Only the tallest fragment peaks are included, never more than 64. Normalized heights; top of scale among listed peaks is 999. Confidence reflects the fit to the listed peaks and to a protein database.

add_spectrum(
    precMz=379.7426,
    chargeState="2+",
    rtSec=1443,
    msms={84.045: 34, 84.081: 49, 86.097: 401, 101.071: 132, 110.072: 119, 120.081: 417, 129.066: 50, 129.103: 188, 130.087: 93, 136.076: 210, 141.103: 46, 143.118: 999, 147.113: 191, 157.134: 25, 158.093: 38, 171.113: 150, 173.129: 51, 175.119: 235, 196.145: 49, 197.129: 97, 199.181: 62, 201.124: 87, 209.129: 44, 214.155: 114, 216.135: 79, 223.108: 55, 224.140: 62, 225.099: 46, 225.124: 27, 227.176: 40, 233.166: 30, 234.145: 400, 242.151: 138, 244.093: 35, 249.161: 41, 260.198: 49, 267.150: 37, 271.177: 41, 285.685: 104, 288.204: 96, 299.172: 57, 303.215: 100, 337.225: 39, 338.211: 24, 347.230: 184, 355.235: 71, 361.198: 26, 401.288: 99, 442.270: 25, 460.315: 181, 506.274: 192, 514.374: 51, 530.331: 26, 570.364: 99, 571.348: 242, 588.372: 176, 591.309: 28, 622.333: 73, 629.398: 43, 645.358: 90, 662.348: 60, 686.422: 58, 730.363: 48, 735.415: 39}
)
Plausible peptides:
1. GLQLLSK (80%)
Annotated peaks: [(147.113, "y1"), (234.145, "y2"), (347.230, "y3"), (460.315, "y4"), (588.372, "y5"), (171.113, "b2"), (299.172, "b3"), (129.103, "y1-H2O"), (130.087, "y1-NH3"), (216.135, "y2-H2O"), (570.364, "y5-H2O"), (571.348, "y5-NH3"), (285.685, "y5-H2O++"), (143.118, "a2"), (271.177, "a3"), (173.129, "int LS-CO"), (199.181, "int LL-CO"), (201.124, "int LS"), (214.155, "int LQ-CO"), (227.176, "int LL"), (242.151, "int LQ"), (355.235, "int LQL"), (442.270, "int QLLS"), (84.045, "Imm-Q-NH3"), (84.081, "Imm-K-NH3"), (86.097, "Imm-L/I"), (101.071, "Imm-Q")]

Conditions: Sample source (organism): Homo sapiens. Conditions of this sample: strain: HEK-293T; material: cells; genotype: Flag empty vector; treatment: anti-Flag immunoprecipitation; time: 48 h after transfection; extract: Flag M2-agarose pull-down, SDS-PAGE. For digestion, trypsin was used. Fragmentation was carried out by HCD, with Orbitrap Fusion Lumos as the instrument.